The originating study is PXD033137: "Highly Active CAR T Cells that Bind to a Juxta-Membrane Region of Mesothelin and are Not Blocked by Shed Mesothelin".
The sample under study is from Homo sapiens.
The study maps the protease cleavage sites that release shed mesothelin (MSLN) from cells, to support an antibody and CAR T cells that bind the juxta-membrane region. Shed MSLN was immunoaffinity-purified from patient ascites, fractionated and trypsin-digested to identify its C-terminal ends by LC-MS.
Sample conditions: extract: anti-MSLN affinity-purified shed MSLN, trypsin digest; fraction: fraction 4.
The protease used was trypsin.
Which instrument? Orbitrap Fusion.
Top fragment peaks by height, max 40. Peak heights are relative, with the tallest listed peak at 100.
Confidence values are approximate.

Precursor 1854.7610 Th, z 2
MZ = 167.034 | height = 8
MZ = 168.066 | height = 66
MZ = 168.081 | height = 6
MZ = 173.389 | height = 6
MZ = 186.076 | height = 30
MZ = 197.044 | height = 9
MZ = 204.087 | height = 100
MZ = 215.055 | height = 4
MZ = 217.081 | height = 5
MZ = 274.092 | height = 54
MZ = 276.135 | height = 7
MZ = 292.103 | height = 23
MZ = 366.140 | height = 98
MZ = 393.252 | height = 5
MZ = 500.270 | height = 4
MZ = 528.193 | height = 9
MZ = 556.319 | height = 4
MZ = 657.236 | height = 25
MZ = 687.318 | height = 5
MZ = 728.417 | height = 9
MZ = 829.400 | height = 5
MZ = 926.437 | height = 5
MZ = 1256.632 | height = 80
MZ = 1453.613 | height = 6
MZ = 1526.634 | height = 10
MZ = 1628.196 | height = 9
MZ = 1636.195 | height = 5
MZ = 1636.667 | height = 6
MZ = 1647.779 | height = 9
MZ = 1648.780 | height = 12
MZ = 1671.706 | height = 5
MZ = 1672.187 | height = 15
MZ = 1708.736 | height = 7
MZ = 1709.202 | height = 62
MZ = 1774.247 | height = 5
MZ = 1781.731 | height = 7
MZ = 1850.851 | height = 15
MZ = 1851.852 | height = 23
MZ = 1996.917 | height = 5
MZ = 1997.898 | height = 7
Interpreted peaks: 393.252 is y3+ +FVK | 556.319 is y4+ +Y | 829.400 is y7+ +GSE | 926.437 is y8-NH3+ | 687.318 is b6-H2O+ | 168.066 is oxonium HexNAc-2H2O | 186.076 is oxonium HexNAc-H2O | 204.087 is oxonium HexNAc | 274.092 is oxonium NeuAc-H2O | 292.103 is oxonium NeuAc | 366.140 is oxonium HexHexNAc | 528.193 is oxonium Hex2HexNAc | 657.236 is oxonium HexHexNAcNeuAc | 1647.779 is Y0+ | 1850.851 is Y1+ | 1996.917 is Y1+Fuc+ | 217.081 is internal SE | 276.135 is internal FQ | 1648.780 is Y0+ 13C | 1851.852 is Y1+ 13C
Sequence: LAFQNMN(+2059.73)GSEYFVK as its M+1 isotope (0.90)
PTMs: an N-glycan of composition HexNAc4Hex5Fuc1NeuAc1 on N7
Chemical formula: C154H239N23O79S
Explained intensity: 65%
Bonds covered: 3 of 13
From protein: Mesothelin (MSLN, Q13421)
Position in protein: 490-503
Order not fixed by the main ion series: L1-N7, G8-E10, F12-K14